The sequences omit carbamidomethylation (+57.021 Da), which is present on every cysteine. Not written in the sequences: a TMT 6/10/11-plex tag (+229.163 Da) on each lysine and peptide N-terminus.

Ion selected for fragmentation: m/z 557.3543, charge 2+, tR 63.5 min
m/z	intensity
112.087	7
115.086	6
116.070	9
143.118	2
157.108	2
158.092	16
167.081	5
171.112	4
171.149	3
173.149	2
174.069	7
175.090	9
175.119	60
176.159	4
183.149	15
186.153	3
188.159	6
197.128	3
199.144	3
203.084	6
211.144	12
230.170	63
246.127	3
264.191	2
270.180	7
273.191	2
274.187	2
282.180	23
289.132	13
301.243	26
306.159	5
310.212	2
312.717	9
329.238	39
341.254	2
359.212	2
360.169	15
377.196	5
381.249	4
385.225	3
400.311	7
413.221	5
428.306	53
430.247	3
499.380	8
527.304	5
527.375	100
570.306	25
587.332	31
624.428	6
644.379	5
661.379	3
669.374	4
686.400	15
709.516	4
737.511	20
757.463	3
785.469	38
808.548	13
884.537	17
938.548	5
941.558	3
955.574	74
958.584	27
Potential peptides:
1. VVVPIAMR | 0.99
PTMs: only the fixed ones; Molecular formula: C48[13C]4H93N12[15N]O11S; Intensity explained: 75%; Bonds covered: 7 of 7; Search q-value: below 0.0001; Taxon: Drosophila melanogaster; Order not shown by the fragments: none
Explained peaks:
m/z 112.09: R-NH3 immonium
m/z 157.11: y1-H2O
m/z 158.09: y1-NH3
m/z 171.15: internal-VV-CO
m/z 175.09: internal-AM-CO
m/z 175.12: y1
m/z 183.15: internal-PI-CO
m/z 197.13: internal-VP
m/z 199.14: internal-VV
m/z 203.08: internal-AM
m/z 211.14: internal-PI
m/z 230.17: cleaved tag
m/z 282.18: internal-PIA
m/z 289.13: y2-NH3
m/z 301.24: a1
m/z 306.16: y2
m/z 310.21: internal-VPI
m/z 329.24: b1
m/z 360.17: y3-NH3
m/z 377.20: y3
m/z 381.25: internal-VPIA
m/z 400.31: a2
m/z 413.22: internal-PIAM
m/z 428.31: b2
m/z 499.38: a3
m/z 527.38: b3
m/z 570.31: y5-NH3
m/z 587.33: y5
m/z 624.43: b4
m/z 669.37: y6-NH3
m/z 686.40: y6
m/z 709.52: a5
m/z 737.51: b5
m/z 785.47: y7
m/z 808.55: b6

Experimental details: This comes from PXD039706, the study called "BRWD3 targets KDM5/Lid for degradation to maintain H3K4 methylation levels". This sample is of Drosophila melanogaster origin. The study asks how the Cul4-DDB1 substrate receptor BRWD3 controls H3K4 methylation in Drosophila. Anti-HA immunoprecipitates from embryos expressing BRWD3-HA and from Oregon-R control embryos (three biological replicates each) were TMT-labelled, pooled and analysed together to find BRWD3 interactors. Sample conditions: material: embryos; time: 18-24 h after egg laying; extract: anti-HA immunoprecipitation; mixed conditions: BRWD3-HA IP and Oregon-R control IP, 3 replicates each. The digesting enzyme was trypsin. Mass spectrometer Orbitrap Fusion, fragmentation HCD.